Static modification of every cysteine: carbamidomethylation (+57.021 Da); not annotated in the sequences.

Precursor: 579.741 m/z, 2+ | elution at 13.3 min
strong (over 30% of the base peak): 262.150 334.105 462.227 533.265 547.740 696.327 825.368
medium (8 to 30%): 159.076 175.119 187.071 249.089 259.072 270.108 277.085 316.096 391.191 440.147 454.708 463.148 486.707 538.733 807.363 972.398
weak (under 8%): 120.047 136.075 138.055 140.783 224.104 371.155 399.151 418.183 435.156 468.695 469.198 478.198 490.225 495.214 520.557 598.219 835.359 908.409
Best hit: DAM[Oxidation]EYAAESR (confidence 99%)
Modifications: oxidation on M3
Molecular formula: C46H71N13O20S
Monoisotopic mass: 1157.4659 Da
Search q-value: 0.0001
Protein match: Probable clathrin heavy chain 1 (chc-1, P34574)
Order not shown by the fragments: D1-A2
What each peak is: y6 = 696.327 | y7 = 825.368 | y5 = 533.265 | y4 = 462.227 | y2 = 262.150 | b3 = 334.105 | prec-CH4SO 2+ = 547.740 | a2 = 159.076 | internal M[Oxidation]E = 277.085 | y8-CH4SO 2+ = 454.708 | b2 = 187.071 | b4 = 463.148 | y3 = 391.191 | y8 2+ = 486.707 | internal M[Oxidation]E-CO = 249.089 | y7-H2O = 807.363 | b3-H2O = 316.096 | y8 = 972.398 | internal M[Oxidation]E-H2O = 259.072 | b3-CH4SO = 270.108 | internal M[Oxidation]EY = 440.147 | y1 = 175.119 | imm. Y = 136.075 | b4-CH4SO = 399.151 | y8-CH4SO = 908.409

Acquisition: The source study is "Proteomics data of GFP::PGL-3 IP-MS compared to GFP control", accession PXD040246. The sample originates from Caenorhabditis elegans. Sample conditions: material: embryos; treatment: heat stress (26 °C); extract: GFP-Trap immunoprecipitation. Cleaved with trypsin. How were the spectra acquired? On Orbitrap Exploris 480, using HCD.